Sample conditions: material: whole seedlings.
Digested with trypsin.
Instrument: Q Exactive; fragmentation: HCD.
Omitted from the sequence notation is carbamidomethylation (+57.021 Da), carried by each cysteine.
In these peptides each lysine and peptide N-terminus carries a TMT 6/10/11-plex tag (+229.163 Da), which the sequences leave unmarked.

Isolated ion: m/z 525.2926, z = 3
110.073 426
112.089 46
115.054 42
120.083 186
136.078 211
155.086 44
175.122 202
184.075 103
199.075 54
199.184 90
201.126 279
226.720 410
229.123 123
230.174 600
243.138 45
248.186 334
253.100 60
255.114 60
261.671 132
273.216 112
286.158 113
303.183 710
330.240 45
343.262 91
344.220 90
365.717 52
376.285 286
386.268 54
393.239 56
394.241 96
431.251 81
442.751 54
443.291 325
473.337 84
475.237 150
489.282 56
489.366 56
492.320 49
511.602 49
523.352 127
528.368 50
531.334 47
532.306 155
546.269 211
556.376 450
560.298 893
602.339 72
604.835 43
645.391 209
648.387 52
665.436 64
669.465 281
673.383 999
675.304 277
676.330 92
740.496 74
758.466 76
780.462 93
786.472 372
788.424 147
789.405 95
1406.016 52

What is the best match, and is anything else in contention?
- GGSELLIEAGDQR (0.99)

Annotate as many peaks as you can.
112.089 immonium R-NH3 | 175.122 y1 | 230.174 cleaved tag | 286.158 y2-NH3 | 303.183 y2 | 344.220 b2 | 431.251 b3 | 475.237 y4 | 532.306 a4 | 546.269 y5 | 560.298 b4 | 645.391 a5 | 673.383 b5 | 758.466 a6 | 786.472 b6